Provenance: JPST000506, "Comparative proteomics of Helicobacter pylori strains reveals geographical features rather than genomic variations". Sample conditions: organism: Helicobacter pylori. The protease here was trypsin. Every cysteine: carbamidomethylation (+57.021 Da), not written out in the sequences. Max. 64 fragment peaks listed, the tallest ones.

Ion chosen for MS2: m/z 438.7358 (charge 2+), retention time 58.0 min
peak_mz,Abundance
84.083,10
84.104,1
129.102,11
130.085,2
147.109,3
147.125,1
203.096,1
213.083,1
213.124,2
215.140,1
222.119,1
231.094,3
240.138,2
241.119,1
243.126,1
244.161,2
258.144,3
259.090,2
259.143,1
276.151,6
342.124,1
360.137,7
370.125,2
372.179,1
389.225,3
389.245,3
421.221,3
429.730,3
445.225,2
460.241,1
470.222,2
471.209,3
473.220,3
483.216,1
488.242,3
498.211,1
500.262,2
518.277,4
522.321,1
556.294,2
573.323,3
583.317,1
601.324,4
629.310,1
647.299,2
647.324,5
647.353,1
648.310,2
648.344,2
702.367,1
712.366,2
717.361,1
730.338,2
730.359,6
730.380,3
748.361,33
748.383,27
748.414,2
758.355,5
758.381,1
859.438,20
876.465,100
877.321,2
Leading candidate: KTEEIEK
Est. probability: 0.90
Also possible: KTEELEK (0.10)
The I/L forms fit the peaks equally well.
Modified residues: none | Molecular formula: C37H65N9O15 | Bond coverage: 6 of 6 | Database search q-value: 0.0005 | Stretches of unproven order: none
Peak labels, assuming the first:
m/z 129.102: y1-H2O
m/z 130.085: y1-NH3
m/z 213.124: b2-NH3
m/z 258.144: y2-H2O
m/z 276.151: y2
m/z 372.179: EEI internal
m/z 389.245: y3
m/z 429.730: precursor-H2O²⁺
m/z 460.241: a4
m/z 470.222: b4-H2O
m/z 471.209: b4-NH3
m/z 488.242: b4
m/z 500.262: y4-H2O
m/z 518.277: y4
m/z 573.323: a5
m/z 583.317: b5-H2O
m/z 601.324: b5
m/z 629.310: y5-H2O
m/z 647.324: y5
m/z 702.367: a6
m/z 730.359: b6
m/z 748.383: y6
m/z 876.465: precursor